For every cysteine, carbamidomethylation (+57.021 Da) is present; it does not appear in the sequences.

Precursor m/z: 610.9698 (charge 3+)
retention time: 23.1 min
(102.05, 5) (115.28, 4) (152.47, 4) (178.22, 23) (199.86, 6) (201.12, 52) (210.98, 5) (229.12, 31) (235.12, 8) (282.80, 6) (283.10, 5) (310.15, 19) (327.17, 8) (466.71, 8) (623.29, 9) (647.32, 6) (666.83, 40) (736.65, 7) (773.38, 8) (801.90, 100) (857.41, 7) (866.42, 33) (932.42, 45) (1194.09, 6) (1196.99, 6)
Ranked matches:
1. VEGGGVSSLLPNHHHPHG | 0.90
Modifications: none
Monoisotopic mass: 1829.8921 Da
Backbone bonds with an ion: 6 of 17
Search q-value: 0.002
Observed mass: 1829.888 Da
Fragment assignments: imm(E) at 102.05, a2 at 201.12, b2 at 229.12, internal HP at 235.12, y3 at 310.15, y8++ at 466.71, y12++ at 666.83, y15++ at 773.38, y16++ at 801.90, y17-H2O++ at 857.41, y17++ at 866.42, y8 at 932.42

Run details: Conditions of this sample: run type: standard; material: synthetic tryptic peptide pool. The instrument was Orbitrap Fusion ETD, and the fragmentation method was HCD. Material: synthetic peptides.